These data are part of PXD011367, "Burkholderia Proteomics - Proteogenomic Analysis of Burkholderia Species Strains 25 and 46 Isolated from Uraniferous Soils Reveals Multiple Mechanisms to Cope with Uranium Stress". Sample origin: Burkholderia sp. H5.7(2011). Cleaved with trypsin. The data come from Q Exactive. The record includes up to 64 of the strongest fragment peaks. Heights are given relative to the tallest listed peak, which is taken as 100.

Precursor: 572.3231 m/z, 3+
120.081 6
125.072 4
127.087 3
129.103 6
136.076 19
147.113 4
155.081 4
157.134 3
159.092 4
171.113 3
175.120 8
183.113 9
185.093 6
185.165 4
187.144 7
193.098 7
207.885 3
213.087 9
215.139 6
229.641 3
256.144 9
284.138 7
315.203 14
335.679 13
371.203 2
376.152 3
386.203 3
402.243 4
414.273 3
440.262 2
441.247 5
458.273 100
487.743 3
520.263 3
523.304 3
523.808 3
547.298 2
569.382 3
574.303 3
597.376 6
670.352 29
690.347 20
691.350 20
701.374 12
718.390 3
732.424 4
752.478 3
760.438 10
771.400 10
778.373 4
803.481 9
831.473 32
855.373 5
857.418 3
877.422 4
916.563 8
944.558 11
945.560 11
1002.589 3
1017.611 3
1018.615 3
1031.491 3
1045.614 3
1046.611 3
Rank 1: VDRLIYAITPDPSVR
ID confidence: firm
Mods: none
Elemental formula: C77H127N21O23
Cleavages seen: 8 of 14
Ion assignments:
120.081 6 ?
125.072 4 ?
127.087 3 ?
129.103 6 ?
136.076 19 imm. Y
147.113 4 ?
155.081 4 ?
157.134 3 ?
159.092 4 ?
171.113 3 ?
175.120 8 y1+
183.113 9 ?
185.093 6 int. PS
185.165 4 ?
187.144 7 int. IT-CO
193.098 7 ?
207.885 3 ?
213.087 9 int. PD
215.139 6 int. IT
229.641 3 y4++
256.144 9 ?
284.138 7 ?
315.203 14 ?
335.679 13 y6++
371.203 2 b3+
376.152 3 ?
386.203 3 y7++
402.243 4 ?
414.273 3 ?
440.262 2 y4-H2O+
441.247 5 y4-NH3+
458.273 100 y4+
487.743 3 ?
520.263 3 ?
523.304 3 b9++
523.808 3 ?
547.298 2 ?
569.382 3 a5+
574.303 3 ?
597.376 6 b5+
670.352 29 y6+
690.347 20 ?
691.350 20 ?
701.374 12 ?
718.390 3 ?
732.424 4 ?
752.478 3 ?
760.438 10 b6+
771.400 10 y7+
778.373 4 ?
803.481 9 a7+
831.473 32 b7+
855.373 5 ?
857.418 3 ?
877.422 4 ?
916.563 8 a8+
944.558 11 b8+
945.560 11 b8+ iso1
1002.589 3 ?
1017.611 3 a9+
1018.615 3 a9+ iso1
1031.491 3 ?
1045.614 3 b9+
1046.611 3 b9+ iso1